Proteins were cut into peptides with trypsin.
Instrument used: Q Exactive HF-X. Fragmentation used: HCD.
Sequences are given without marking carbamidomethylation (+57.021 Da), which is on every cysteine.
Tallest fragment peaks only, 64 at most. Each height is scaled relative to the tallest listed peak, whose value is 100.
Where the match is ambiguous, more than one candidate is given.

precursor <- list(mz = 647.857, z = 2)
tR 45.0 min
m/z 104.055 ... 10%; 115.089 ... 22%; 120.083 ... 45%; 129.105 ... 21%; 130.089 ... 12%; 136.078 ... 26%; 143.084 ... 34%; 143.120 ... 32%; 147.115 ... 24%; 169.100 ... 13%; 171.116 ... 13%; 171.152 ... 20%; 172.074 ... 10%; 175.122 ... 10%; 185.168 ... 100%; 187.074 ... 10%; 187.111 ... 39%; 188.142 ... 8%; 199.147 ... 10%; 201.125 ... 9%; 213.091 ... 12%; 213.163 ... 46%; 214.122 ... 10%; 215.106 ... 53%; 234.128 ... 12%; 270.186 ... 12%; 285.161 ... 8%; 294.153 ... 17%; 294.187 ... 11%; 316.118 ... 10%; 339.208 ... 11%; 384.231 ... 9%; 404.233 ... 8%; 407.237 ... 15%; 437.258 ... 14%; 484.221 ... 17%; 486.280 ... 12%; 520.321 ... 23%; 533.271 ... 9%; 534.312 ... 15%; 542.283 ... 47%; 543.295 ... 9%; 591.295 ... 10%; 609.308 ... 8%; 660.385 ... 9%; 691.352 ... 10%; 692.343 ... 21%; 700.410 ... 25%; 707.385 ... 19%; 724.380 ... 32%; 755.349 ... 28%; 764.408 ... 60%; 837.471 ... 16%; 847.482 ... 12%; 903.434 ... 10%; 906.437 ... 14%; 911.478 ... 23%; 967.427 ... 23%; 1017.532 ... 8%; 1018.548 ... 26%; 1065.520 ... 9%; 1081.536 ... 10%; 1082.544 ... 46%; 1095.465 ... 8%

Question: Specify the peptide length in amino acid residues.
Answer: Peptide length = 13 residues.

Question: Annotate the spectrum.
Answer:
- 147.115: y1
- 294.153: y2
- 407.237: y3
- 707.385: y7
- 764.408: y8
- 911.478: y9
- 1082.544: y11
- 213.163: b2
- 270.186: b3
- 384.231: b4
- 129.105: y1-H2O
- 130.089: y1-NH3
- 700.410: y8-CH4SO
- 847.482: y9-CH4SO
- 1018.548: y11-CH4SO
- 1065.520: y11-NH3
- 185.168: a2
- 172.074: int. GGG
- 285.161: int. LGN
- 104.055: Imm-M
- 120.083: Imm-F

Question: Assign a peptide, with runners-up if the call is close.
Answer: {"VLGNFGGGSVLM[Oxidation]K": 0.99}

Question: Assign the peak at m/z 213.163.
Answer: The peak at m/z 213.163 is assigned to b2, which represents the first 2 residues (VL), charge 1+.

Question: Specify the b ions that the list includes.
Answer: b2, b3 and b4.